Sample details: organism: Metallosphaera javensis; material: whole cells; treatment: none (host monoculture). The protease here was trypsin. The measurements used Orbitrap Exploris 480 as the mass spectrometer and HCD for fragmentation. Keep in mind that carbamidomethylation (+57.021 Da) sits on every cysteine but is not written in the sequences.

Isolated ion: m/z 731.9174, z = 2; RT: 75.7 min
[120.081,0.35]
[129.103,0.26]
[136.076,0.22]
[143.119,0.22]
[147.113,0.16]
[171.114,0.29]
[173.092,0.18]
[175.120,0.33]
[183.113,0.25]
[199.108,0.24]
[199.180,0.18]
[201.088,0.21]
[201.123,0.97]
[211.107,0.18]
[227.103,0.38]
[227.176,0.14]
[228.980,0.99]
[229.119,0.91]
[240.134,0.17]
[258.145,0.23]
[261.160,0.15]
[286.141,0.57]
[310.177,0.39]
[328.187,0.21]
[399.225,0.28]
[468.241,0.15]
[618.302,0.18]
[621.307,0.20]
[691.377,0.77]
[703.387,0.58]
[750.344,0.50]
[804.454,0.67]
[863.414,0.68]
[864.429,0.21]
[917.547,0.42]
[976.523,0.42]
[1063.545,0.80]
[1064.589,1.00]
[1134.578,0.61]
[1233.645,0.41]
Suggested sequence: GDIIFLLSTIQSR
Estimated probability: 98%
Calculated mass: 1461.8191 Da; Precursor mass error: +0.8 ppm; Intensity explained: 23%; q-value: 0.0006; Neutral mass: 1461.820 Da
Annotation:
120.081 imm F
175.120 y1
258.145 a3
286.141 b3
399.225 b4
691.377 y6
804.454 y7
917.547 y8
Further peaks fit a co-eluting peptide: EVVASLLEEVMSR, 2+, precursor 731.39. Ions: b2 229.119, b3 328.187, y5 621.307, y6 750.344, y8 976.523, y9 1063.545